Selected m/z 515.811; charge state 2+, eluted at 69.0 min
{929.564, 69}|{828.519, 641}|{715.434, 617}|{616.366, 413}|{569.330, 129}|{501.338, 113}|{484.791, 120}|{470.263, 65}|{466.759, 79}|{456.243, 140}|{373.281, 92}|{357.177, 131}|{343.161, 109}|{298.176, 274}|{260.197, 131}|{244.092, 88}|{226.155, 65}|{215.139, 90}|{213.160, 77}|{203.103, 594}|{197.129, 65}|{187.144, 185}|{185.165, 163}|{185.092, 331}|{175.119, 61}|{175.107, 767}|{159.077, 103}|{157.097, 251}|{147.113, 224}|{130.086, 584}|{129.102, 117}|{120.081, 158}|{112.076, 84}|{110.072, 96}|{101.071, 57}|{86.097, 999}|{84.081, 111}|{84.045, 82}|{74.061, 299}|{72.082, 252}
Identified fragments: y1+ +K = 147.113, y2+ +L = 260.197, y3+ +L = 373.281, y4+ +Q = 501.338, y5+ +D = 616.366, y6+ +V = 715.434, y7+ +L = 828.519, y8+ +T = 929.564, b2+ +TT = 203.103, y1-H2O+ = 129.102, y1-NH3+ = 130.086, b2-H2O+ = 185.092, b3-H2O+ = 298.176, a1+ = 74.061, a2+ = 175.107, internal-LV-CO = 185.165, internal-TL-CO = 187.144, internal-TL-H2O = 197.129, internal-LV = 213.160, internal-TL = 215.139, internal-DQ = 244.092, internal-VDQ = 343.161, internal-DQL = 357.177, internal-LVDQ = 456.243, internal-DQLL = 470.263, immonium V = 72.082, immonium Q-NH3 = 84.045, immonium K-NH3 = 84.081, immonium L/I = 86.097, immonium Q = 101.071
Sequence: TTLVDQLLK - 99%
PTMs: none; Molecular formula: C46H83N11O15; Calculated mass: 1029.6070 Da; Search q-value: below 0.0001; Organism: Paracoccus denitrificans; Observed mass: 1029.607 Da

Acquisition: The sample analysed here came from Paracoccus denitrificans SD1. Sample details: material: cells. Digestion enzyme: trypsin. Run on Orbitrap Exploris 480, fragmented with HCD.